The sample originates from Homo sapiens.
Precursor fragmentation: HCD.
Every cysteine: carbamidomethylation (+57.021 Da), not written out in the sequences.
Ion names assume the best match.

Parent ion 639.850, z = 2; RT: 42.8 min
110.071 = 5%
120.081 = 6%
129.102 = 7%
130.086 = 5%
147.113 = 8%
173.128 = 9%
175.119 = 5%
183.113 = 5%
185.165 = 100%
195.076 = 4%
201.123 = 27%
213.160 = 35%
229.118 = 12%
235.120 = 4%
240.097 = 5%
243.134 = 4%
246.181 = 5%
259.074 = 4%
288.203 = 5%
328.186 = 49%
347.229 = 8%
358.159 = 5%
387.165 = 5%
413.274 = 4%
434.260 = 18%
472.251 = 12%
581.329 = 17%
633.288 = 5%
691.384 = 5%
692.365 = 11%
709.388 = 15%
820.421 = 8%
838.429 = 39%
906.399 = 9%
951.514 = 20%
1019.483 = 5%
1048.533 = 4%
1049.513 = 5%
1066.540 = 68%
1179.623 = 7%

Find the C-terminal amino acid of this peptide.
Lysine, K.

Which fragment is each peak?
120.081 imm(F) | 129.102 y1-H2O | 130.086 y1-NH3 | 147.113 y1 | 173.128 internal TV-CO | 183.113 internal TV-H2O | 185.165 a2 | 201.123 internal TV | 213.160 b2 | 229.118 internal LD | 243.134 internal IE | 246.181 y2 | 328.186 b3 | 347.229 y3 | 358.159 internal DIE | 434.260 y4 | 581.329 y5 | 692.365 y6-NH3 | 709.388 y6 | 820.421 y7-H2O | 838.429 y7 | 951.514 y8 | 1048.533 y9-H2O | 1049.513 y9-NH3 | 1066.540 y9 | 1179.623 y10

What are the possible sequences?
1) VLDIEQFSTVK, probability 99%

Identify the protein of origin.
G protein-coupled receptor kinase 5 (GRK5, P34947), residues 477 to 487 (other genes whose proteins hold it: 1).

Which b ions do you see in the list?
b2 and b3.

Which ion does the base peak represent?
The ion observed at m/z 185.165 is a2. It represents the first 2 residues (VL), charge 1+, minus CO.